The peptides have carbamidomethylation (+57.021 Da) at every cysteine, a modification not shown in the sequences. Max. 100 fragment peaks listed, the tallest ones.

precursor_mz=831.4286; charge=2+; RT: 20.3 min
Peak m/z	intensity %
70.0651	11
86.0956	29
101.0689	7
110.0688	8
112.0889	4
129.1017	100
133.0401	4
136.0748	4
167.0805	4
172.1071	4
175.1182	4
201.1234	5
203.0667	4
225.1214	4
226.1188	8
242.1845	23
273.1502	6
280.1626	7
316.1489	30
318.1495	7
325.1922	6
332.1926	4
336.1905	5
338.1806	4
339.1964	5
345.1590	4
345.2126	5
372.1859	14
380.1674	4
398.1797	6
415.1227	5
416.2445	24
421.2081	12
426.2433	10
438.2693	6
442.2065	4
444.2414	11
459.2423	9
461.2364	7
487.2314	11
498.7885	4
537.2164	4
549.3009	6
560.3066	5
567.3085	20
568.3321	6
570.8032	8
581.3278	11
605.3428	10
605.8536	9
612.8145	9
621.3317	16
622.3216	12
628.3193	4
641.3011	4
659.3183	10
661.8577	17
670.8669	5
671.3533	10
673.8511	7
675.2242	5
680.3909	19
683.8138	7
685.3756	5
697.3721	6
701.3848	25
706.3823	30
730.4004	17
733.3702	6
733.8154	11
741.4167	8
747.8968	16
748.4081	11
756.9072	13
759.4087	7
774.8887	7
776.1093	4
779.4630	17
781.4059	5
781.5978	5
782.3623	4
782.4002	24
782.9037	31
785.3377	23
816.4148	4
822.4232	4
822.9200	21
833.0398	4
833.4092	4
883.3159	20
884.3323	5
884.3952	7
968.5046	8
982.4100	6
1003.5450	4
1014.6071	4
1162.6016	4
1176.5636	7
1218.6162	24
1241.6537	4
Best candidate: SDLKPSLYVHTVATM - 0.99
Modified residues: none; Precursor error: -4.1 ppm; Intensity explained: 35%; Backbone bonds with an ion: 11 of 14; Precursor neutral mass: 1660.843 Da
Peak annotations: 70.0651 -> P immonium | 86.0956 -> L/I immonium | 110.0688 -> H immonium | 136.0748 -> Y immonium | 203.0667 -> b_2 | 316.1489 -> b_3 | 338.1806 -> VHT internal | 421.2081 -> y_4 | 444.2414 -> b_4 | 461.2364 -> y_8++ | 560.3066 -> PSLYV internal | 570.8032 -> b_10++ | 612.8145 -> b_11-NH3++ | 621.3317 -> b_11++ | 628.3193 -> b_6 | 641.3011 -> y_6-H2O | 659.3183 -> y_6 | 661.8577 -> b_12-H2O++ | 670.8669 -> b_12++ | 673.8511 -> y_12++ | 697.3721 -> b_13-H2O++ | 706.3823 -> b_13++ | 730.4004 -> y_13++ | 741.4167 -> b_7 | 747.8968 -> b_14-H2O++ | 748.4081 -> b_14-NH3++ | 756.9072 -> b_14++ | 822.4232 -> precursor-H2O++ | 822.9200 -> precursor-NH3++ | 1003.5450 -> b_9 | 1218.6162 -> y_11 | 1241.6537 -> b_11

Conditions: Digestion was done with trypsin. These are CID spectra.